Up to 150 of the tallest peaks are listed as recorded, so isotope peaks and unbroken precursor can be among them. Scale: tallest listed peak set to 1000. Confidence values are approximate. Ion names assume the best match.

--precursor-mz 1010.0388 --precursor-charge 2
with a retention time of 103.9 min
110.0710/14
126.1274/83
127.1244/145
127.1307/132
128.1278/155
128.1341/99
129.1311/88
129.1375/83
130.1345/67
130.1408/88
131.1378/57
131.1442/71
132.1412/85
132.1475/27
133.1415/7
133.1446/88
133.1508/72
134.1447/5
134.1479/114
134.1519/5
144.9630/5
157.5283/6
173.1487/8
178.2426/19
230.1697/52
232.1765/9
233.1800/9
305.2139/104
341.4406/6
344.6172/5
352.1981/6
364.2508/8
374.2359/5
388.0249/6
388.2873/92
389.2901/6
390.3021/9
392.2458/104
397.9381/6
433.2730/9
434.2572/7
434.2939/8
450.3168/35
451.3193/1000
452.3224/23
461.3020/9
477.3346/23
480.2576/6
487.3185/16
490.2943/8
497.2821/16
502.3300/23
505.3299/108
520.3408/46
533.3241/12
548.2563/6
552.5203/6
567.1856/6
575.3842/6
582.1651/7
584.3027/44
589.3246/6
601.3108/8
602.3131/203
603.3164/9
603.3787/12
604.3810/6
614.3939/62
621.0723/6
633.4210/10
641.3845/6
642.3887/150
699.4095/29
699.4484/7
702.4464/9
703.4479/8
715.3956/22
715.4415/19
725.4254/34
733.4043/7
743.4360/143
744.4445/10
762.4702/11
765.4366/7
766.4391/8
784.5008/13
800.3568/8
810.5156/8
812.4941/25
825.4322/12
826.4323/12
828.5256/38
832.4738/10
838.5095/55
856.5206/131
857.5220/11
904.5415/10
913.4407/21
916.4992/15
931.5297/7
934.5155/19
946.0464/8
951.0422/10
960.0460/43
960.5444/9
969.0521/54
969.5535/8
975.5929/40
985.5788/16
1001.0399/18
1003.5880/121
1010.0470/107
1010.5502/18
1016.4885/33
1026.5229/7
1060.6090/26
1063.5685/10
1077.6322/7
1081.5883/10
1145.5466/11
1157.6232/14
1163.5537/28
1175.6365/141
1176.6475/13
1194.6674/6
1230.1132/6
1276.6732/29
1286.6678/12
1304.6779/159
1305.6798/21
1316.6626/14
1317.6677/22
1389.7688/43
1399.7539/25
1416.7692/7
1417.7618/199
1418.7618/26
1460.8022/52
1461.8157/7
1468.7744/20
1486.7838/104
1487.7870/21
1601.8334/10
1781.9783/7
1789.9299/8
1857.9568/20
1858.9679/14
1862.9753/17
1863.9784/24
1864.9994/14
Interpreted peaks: 451.3193: y1, 602.3131: y2, 715.3956: y3, 1016.4885: y6, 1163.5537: y7, 392.2458: b1, 505.3299: b2, 642.3887: b3, 743.4360: b4, 856.5206: b5, 1003.5880: b6, 1060.6090: b7, 1175.6365: b8, 1304.6779: b9, 1417.7618: b10, 434.2939: y1-17, 584.3027: y2-18, 826.4323: y4-18, 1145.5466: y7-18, 487.3185: b2-18, 725.4254: b4-18, 838.5095: b5-18, 985.5788: b6-18, 1157.6232: b8-18, 1286.6678: b9-18, 1399.7539: b10-18, 364.2508: a1, 477.3346: a2, 614.3939: a3, 715.4415: a4, 828.5256: a5, 975.5929: a6, 1389.7688: a10, 1001.0399: prec-18(2+), 352.1981: int(LHT), 110.0710: Imm-H, 305.2139: cleaved tag, 126.1274: tag reporter, 127.1244: tag reporter, 127.1307: tag reporter, 128.1278: tag reporter, 128.1341: tag reporter, 129.1311: tag reporter, 129.1375: tag reporter, 130.1345: tag reporter, 130.1408: tag reporter, 131.1378: tag reporter, 131.1442: tag reporter, 132.1412: tag reporter, 132.1475: tag reporter, 133.1415: tag reporter, 133.1446: tag reporter, 133.1508: tag reporter, 134.1447: tag reporter, 134.1479: tag reporter, 134.1519: tag reporter, 452.3224: y1 isotope, 603.3164: y2 isotope, 744.4445: b4 isotope, 857.5220: b5 isotope, 1176.6475: b8 isotope, 1305.6798: b9 isotope, 1418.7618: b10 isotope
Match: [TMTpro]-SLHTLFGDELC[Trioxidation]K[TMTpro]
Confidence in the match: highly likely
Mass error: -0.5 ppm; Bonds covered: 11 of 11; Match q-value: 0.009; Protein match: Albumin (ALB, P02769); Location: 89-100; Organism: Bos taurus; Neutral mass: 2018.063 Da; Order not fixed by the main ion series: none

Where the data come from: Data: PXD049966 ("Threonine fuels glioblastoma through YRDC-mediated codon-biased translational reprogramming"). Species: Homo sapiens. Sample conditions: strain: GSC456; material: glioblastoma stem cells; health: glioblastoma; fraction: 04. Peptides were produced with trypsin as the protease. Mass spectrometer: Orbitrap Fusion Lumos. Fragmentation method: HCD.